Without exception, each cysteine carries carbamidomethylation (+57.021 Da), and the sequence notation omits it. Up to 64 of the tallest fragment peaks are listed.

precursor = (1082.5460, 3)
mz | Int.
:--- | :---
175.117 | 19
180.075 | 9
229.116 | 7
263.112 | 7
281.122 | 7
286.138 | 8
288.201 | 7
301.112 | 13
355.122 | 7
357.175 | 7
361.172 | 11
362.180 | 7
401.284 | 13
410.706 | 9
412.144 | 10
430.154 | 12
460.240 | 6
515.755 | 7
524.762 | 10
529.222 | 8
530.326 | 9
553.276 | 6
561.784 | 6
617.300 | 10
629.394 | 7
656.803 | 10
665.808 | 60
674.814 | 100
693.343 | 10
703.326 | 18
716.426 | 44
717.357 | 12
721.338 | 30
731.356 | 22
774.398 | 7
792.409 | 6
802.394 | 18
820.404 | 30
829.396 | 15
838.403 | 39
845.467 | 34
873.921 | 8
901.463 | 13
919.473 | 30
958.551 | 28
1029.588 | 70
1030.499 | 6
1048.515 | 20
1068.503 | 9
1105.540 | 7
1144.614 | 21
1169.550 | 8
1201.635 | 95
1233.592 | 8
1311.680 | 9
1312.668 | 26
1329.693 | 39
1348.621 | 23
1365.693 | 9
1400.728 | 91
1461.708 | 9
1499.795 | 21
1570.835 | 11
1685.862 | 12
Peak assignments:
- y1, 175.12
- y2, 288.20
- y3, 401.28
- y4, 530.33
- y5, 629.39
- y6, 716.43
- y7, 845.47
- y8, 958.55
- y9, 1029.59
- y10, 1144.61
- y11, 1201.64
- y12, 1329.69
- y13, 1400.73
- y14, 1499.80
- y15, 1570.84
- y16, 1685.86
- b1, 180.08
- b2, 281.12
- b6, 721.34
- b6^2, 361.17
- b7, 820.40
- b7^2, 410.71
- b8, 919.47
- b8^2, 460.24
- b9, 1048.52
- b9^2, 524.76
- b10, 1105.54
- b10^2, 553.28
- b11, 1233.59
- b11^2, 617.30
- b12, 1348.62
- b12^2, 674.81
- b13, 1461.71
- b13^2, 731.36
- b15^2, 838.40
- b16^2, 873.92
- y12-H2O, 1311.68
- y12-NH3, 1312.67
- b2-H2O, 263.11
- b3-H2O, 362.18
- b6-H2O, 703.33
- b7-H2O, 802.39
- b8-H2O, 901.46
- b9-H2O, 1030.50
- b9-H2O^2, 515.76
- b12-H2O^2, 665.81
- b15-H2O^2, 829.40
- a6, 693.34
- a7, 792.41
- internal-VE, 229.12
- internal-VEG, 286.14
- internal-GQD, 301.11
- internal-QDI, 357.18
- internal-EGQD, 430.15
Top hit: (ac)-HTVFGHVVEGQDIVDAVAQGDALESVEIIR
Certainty: very likely
Molecular formula: C142H225N39O48
Explained intensity: 93%
Cleavages seen: 26 of 29
From protein: Peptidyl-prolyl cis-trans isomerase (Fjoh_2191, A5FHU6)
Residues: 127-156
Species: Flavobacterium johnsoniae
Neutral mass: 3244.616 Da

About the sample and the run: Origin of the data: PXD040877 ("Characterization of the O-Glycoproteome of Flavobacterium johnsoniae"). Material from Flavobacterium johnsoniae UW101 was analysed. Experimental condition: strain: UW101; material: soluble fraction; extract: SDS-PAGE gel bands, trypsin digest. Digestion was done with trypsin. Instrument = Orbitrap Fusion Lumos.